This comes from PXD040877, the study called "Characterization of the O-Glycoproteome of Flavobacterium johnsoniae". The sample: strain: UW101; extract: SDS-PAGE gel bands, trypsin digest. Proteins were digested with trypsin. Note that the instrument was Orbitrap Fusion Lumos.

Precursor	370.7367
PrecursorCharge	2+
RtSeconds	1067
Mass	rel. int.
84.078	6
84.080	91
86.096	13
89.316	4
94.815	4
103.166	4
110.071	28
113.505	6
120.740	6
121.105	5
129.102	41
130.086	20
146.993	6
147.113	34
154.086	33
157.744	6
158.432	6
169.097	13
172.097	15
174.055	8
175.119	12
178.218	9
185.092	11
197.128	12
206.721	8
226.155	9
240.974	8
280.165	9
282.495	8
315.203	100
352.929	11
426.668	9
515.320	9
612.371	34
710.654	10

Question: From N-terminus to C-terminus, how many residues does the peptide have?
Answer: Peptide length = 7 residues.

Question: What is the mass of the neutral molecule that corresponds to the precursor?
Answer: Take the m/z, subtract 1.00728, multiply what remains by 2, and you get 739.459 Da.

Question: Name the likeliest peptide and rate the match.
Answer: KPSIPAK
Probability correct: 95%

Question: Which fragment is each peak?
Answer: y1 +K 147.113, y3 +PA 315.203, y5 +SI 515.320, y6 +P 612.371, b2 +KP 226.155, y1-H2O 129.102, y1-NH3 130.086, immonium K-NH3 84.080, immonium L/I 86.096